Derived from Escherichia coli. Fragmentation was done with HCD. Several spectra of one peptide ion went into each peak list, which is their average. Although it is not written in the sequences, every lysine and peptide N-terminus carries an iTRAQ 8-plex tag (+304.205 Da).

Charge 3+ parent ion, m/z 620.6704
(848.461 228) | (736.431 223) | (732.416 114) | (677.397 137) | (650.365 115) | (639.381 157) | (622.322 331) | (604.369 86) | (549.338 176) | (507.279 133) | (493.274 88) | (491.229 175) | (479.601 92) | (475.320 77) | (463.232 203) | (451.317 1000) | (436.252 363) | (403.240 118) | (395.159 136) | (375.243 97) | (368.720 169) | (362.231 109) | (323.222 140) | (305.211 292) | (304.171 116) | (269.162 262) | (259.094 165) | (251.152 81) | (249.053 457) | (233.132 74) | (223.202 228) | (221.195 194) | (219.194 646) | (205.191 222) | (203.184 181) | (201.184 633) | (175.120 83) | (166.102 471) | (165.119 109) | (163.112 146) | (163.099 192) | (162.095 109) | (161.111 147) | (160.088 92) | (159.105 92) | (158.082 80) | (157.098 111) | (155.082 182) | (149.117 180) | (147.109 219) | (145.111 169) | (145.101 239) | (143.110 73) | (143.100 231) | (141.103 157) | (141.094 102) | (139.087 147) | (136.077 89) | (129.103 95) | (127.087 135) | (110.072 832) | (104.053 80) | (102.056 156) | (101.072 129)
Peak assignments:
451.32,y1
639.38,y3
736.43,y4
368.72,y4²⁺
436.25,b1
549.34,b2
677.40,b3
848.46,b6
101.07,imm. Q
102.06,imm. E
104.05,imm. M
305.21,intact tag
Top hit: MIQGGGFEPGMK
Posterior probability: 99%
Mods: only the fixed ones | Matched intensity: 24% | Protein: Peptidyl-prolyl cis-trans isomerase B (ppiB, P23869)